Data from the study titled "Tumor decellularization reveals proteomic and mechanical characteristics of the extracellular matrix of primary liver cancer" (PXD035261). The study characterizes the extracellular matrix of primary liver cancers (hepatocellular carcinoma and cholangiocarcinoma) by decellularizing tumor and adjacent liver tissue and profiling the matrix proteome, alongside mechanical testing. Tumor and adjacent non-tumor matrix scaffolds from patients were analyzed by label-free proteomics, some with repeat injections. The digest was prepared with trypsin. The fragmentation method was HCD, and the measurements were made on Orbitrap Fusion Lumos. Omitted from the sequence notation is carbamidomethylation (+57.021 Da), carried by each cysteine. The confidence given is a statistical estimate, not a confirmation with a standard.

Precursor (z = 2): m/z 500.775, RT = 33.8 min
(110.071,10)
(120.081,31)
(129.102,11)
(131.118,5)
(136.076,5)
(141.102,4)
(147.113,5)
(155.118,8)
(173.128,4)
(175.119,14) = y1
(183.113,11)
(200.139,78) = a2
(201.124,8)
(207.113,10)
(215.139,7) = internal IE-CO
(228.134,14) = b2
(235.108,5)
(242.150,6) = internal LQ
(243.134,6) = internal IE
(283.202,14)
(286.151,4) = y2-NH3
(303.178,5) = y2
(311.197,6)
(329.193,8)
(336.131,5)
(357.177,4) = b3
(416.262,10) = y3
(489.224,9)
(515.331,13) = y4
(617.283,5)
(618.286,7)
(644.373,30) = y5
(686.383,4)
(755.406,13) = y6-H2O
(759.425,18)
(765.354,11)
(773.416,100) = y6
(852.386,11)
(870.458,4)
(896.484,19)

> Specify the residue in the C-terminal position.
Residue: arginine (R).

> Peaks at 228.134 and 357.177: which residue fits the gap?
gap=129.043; residue=glutamate (E); residue mass=129.043

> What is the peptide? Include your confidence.
NIEEVLQR
Confidence in the match: high, 99%
Not ruled out: none in contention

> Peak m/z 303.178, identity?
The peak at m/z 303.178 belongs to y2, i.e. the last 2 residues (QR), charge 1+.

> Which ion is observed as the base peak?
m/z 773.416 is due to y6, that is, the last 6 residues (EEVLQR), charge 1+.

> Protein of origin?
Vesicle-trafficking protein SEC22b (SEC22B, O75396), residues 152 to 159.